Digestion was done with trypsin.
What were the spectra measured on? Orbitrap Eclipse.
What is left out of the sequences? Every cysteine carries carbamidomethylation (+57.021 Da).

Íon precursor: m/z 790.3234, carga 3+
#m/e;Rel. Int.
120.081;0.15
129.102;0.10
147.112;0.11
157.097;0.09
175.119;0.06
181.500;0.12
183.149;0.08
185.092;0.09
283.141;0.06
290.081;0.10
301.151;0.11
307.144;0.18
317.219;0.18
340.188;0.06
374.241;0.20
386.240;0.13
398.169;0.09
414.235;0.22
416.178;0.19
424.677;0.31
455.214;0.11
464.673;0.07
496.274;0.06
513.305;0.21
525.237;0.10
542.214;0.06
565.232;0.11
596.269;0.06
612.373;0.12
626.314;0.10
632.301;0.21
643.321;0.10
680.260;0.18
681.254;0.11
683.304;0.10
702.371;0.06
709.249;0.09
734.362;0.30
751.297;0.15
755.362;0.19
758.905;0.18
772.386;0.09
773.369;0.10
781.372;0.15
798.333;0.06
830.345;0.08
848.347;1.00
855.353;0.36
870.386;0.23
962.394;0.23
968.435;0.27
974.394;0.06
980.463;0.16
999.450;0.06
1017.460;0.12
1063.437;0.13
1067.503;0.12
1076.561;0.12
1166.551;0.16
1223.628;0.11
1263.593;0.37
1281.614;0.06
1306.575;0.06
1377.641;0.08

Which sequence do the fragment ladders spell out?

Precursor neutral mass is 2367.948 Da (m/z 790.3234, charge state 3+).

We read the y series from the C-terminus, starting from water plus a proton (19.018):
y1 147.112: +128.094 = K
y2 307.144: +160.032 = C(+57.02)
y4 565.232: +258.088 = possibly E + E
y5 680.260: +115.028 = D
y6 751.297: +71.037 = A
y7 848.347: +97.050 = P
y8 962.394: +114.047 = N
y9 1063.437: +101.043 = T
From the final y ion to the full peptide (MH+): 1305.52 = unidentified residues

Series: b; read from: N-terminus; start: a proton (1.007):
b? 157.097: +156.090 = tentatively R, or G + V, order unknown
b? 301.151: +144.054 = tentatively G + S, order unknown
b? 416.178: +115.027 = D
b? 626.314: +210.136 = tentatively L/I + P, order unknown
b? 755.362: +129.048 = E
b? 870.386: +115.024 = D
b? 1017.460: +147.074 = F

Joining the ladders at b 1017.460 and y 1063.437: 289.07 = tentatively C(+57.02) + E, order unknown

So far the sequence reads [gap 156.090][gap 144.054]D[gap 210.136]EDF[gap 289.07]TNPAD[gap 258.088]CK, with masses in place of the unread parts.

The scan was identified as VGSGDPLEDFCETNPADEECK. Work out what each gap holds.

Gap 156.090 -> VG (156.090)
Gap 144.054 -> SG (144.053)
Gap 210.136 -> PL (210.137)
Gap 289.07 -> C[Carbamidomethyl]E (289.073)
Gap 258.088 -> EE (258.085)
Total: 2367.947 Da calculated, 2367.948 Da from the precursor.

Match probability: 99%
Matched peaks: 120.081 -> imm F | 129.102 -> a2 | 147.112 -> y1 | 157.097 -> b2 | 283.141 -> b4-H2O | 290.081 -> internal-CE | 301.151 -> b4 | 307.144 -> y2 | 340.188 -> internal-PLE | 398.169 -> b5-H2O | 416.178 -> b5 | 424.677 -> y7++ | 455.214 -> internal-DPLE | 542.214 -> internal-PADEE | 565.232 -> y4 | 626.314 -> b7 | 680.260 -> y5 | 751.297 -> y6 | 755.362 -> b8 | 830.345 -> y7-H2O | 848.347 -> y7 | 870.386 -> b9 | 962.394 -> y8 | 999.450 -> b10-H2O | 1017.460 -> b10 | 1063.437 -> y9